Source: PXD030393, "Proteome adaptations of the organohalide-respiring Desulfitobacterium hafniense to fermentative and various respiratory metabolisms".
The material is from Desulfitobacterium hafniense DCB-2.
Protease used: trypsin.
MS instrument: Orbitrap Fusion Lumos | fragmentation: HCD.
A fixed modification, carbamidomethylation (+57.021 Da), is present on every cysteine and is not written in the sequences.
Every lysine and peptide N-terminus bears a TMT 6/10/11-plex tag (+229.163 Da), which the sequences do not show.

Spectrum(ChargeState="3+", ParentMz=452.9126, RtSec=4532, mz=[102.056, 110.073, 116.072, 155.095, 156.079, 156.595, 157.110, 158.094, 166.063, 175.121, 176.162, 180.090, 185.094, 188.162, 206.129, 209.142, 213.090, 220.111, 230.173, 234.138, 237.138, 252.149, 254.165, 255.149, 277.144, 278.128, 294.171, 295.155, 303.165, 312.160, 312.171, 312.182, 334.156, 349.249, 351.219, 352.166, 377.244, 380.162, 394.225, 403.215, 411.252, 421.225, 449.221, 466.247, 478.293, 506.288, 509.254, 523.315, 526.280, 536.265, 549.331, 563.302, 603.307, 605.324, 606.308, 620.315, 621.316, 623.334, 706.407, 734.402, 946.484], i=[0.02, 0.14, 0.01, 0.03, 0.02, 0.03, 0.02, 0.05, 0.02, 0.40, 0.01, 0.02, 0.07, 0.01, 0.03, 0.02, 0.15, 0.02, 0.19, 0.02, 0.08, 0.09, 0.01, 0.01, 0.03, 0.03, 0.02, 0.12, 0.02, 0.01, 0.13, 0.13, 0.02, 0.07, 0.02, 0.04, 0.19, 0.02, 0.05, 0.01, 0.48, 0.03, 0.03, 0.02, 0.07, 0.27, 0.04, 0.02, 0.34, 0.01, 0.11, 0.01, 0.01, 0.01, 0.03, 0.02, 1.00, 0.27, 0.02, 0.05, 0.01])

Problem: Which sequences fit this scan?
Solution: FEDLPDVHR
Reliability: near certain, 99%

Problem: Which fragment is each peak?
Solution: 102.056 immonium E, 110.073 immonium H, 156.595 y_2++, 157.110 y_1-H2O, 158.094 y_1-NH3, 175.121 y_1, 185.094 internal PD-CO, 206.129 y_3++, 209.142 internal VH-CO, 213.090 internal PD, 230.173 tag ion, 237.138 internal VH, 294.171 y_2-H2O, 295.155 y_2-NH3, 303.165 y_5-H2O++, 312.160 internal PDV, 312.171 y_5++, 312.182 y_2, 349.249 a_1, 352.166 internal DVH, 377.244 b_1, 394.225 y_3-NH3, 411.252 y_3, 449.221 internal PDVH, 478.293 a_2, 506.288 b_2, 509.254 y_4-NH3, 526.280 y_4, 603.307 b_3-H2O, 605.324 y_5-H2O, 606.308 y_5-NH3, 621.316 b_3, 623.334 y_5, 706.407 a_4, 734.402 b_4, 946.484 b_6

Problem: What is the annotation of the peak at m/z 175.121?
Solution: The ion observed at m/z 175.121 is y_1. It represents the last residue (R), charge 1+.

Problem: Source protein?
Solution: Flavin reductase domain protein FMN-binding (Dhaf_2394, B8FTI9), residues 152 to 160.